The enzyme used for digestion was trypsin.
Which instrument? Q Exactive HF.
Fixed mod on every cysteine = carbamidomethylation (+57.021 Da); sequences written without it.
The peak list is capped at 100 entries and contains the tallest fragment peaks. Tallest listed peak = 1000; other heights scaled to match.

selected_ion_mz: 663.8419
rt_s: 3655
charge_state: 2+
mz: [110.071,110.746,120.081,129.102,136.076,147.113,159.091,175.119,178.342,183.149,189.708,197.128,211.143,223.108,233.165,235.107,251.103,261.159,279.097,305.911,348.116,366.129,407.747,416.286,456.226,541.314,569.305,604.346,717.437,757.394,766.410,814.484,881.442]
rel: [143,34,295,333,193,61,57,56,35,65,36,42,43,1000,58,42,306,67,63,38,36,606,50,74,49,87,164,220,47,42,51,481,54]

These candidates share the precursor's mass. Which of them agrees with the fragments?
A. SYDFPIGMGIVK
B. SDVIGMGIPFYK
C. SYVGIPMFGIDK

Chosen: A (SYDFPIGMGIVK). Tally of matched b and y ions: 8 for A, 1 for B and 2 for C.

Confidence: firm, 99%
Matched peaks:
223.11,a2
366.13,b3
814.48,y8
129.10,y1-H2O
251.10,b2
120.08,immonium F
604.35,y6
136.08,immonium Y
416.29,y4
183.15,internal-PI-CO
279.10,internal-YD
147.11,y1
407.75,y8 2+
456.23,internal-PIGMG
717.44,y7
211.14,internal-PI
348.12,b3-H2O